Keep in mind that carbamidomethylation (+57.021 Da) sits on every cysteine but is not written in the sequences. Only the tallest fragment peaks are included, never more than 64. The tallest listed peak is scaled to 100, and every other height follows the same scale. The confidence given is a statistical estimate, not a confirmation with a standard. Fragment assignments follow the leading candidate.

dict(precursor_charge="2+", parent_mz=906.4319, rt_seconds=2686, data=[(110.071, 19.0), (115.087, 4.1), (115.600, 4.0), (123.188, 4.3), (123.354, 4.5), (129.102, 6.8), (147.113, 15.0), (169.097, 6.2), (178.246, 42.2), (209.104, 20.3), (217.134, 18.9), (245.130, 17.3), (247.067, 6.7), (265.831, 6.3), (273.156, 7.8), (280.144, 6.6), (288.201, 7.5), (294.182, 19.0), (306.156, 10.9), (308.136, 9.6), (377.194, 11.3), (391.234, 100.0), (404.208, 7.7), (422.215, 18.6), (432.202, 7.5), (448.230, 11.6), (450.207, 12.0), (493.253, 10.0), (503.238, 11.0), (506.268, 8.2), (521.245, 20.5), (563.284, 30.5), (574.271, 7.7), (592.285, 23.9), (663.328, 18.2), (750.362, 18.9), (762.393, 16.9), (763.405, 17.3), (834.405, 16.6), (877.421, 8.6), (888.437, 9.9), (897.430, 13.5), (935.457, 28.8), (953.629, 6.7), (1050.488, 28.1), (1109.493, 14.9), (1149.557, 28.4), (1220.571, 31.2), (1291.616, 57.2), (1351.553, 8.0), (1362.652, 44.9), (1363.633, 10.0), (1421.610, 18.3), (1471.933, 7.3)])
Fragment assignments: 147.113 is y1 +K | 294.182 is y2 +F | 391.234 is y3 +P | 506.268 is y4 +D | 563.284 is y5 +G | 763.405 is y7 +TV | 935.457 is y9 +GD | 1050.488 is y10 +N(deam) | 1149.557 is y11 +V | 1220.571 is y12 +A | 1291.616 is y13 +A | 1362.652 is y14 +A | 750.362 is y15^2+ +H | 834.405 is y17^2+ +PA | 450.207 is b5 | 521.245 is b6 +A | 592.285 is b7 +A | 663.328 is b8 +A | 762.393 is b9 +V | 877.421 is b10 +N(deam) | 1421.610 is b16 | 129.102 is y1-18 | 432.202 is b5-18 | 503.238 is b6-18 | 574.271 is b7-18 | 422.215 is a5 | 493.253 is a6 | 897.430 is precursor-18^2+ | 169.097 is internal PA | 209.104 is internal AH | 217.134 is internal PF-28 | 245.130 is internal PF | 306.156 is internal PAH | 377.194 is internal PAHA | 448.230 is internal PAHAA | 110.071 is imm. H
Best match: GSPAHAAAVN(deam)GDTVGDPFK
P(correct): 99%
Precursor mass error: +0.4 ppm; Bond coverage: 14 of 18; From protein: Putative K(+)-stimulated pyrophosphate-energized sodium pump 1 (hppA1, Q2RIS7); Protein positions: 626-644; Observed mass: 1810.849 Da; Order not fixed by the main ion series: G1-S2, P3-A4, G11-D12, T13-V14

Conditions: Source species: Moorella thermoacetica ATCC 39073. Recorded for this sample: strain: ATCC 39073. The peptides result from digestion with trypsin. Tandem mass spectra were obtained on Orbitrap Fusion Lumos by means of HCD fragmentation.